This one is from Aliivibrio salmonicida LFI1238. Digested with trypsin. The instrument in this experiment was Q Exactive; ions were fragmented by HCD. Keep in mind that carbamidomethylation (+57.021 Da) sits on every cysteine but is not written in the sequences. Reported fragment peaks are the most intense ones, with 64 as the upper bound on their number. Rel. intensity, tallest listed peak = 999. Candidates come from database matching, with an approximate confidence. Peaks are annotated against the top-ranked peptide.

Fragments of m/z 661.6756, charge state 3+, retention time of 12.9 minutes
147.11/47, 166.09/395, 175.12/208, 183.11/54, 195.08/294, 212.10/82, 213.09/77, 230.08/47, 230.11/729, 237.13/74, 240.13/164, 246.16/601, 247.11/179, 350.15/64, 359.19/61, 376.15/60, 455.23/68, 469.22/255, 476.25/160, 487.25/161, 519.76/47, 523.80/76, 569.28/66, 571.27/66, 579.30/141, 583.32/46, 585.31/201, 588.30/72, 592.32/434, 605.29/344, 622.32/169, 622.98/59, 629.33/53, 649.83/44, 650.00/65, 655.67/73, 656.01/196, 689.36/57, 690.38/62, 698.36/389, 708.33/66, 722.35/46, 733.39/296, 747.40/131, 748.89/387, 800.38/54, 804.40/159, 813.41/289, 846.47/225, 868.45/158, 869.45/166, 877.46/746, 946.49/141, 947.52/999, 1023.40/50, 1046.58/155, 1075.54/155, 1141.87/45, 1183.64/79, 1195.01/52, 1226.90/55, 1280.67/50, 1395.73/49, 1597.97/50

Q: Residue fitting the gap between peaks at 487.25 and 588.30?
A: The distance between the peaks is 101.05, which fits the residue mass of threonine (T), 101.05.

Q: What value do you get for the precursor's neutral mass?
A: Computed: 1982.005 Da. Method: (m/z − 1.00728) × 3.

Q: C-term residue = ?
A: Arginine, symbol R.

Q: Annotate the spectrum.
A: {"175.12": "y1", "246.16": "y2", "476.25": "y4", "605.29": "y5", "733.39": "y6", "846.47": "y7", "947.52": "y8", "1046.58": "y9", "523.80": "y9++", "1183.64": "y10", "592.32": "y10++", "649.83": "y11++", "1395.73": "y12", "698.36": "y12++", "748.89": "y13++", "813.41": "y14++", "877.46": "y15++", "585.31": "y15+++", "230.11": "b2", "487.25": "b4", "588.30": "b5", "800.38": "b7", "469.22": "b8++", "569.28": "b10++", "583.32": "y10-H2O++", "1280.67": "y11-H2O", "689.36": "y12-H2O++", "804.40": "y14-H2O++", "868.45": "y15-H2O++", "212.10": "b2-H2O", "213.09": "b2-NH3", "571.27": "b5-NH3", "655.67": "precursor-H2O+++", "656.01": "precursor-NH3+++", "237.13": "int(HV)", "350.15": "int(PDH)", "359.19": "int(KET)"}

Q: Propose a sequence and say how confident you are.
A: TQKETPDHVTLKETEAR (confidence 0.99)
Probably co-isolated: VM(ox)EAQGSQLTNK (2+), giving y1 147.11, b2 247.11, b3 376.15, y6 690.38, y7 747.40, y9 946.49, y10 1075.54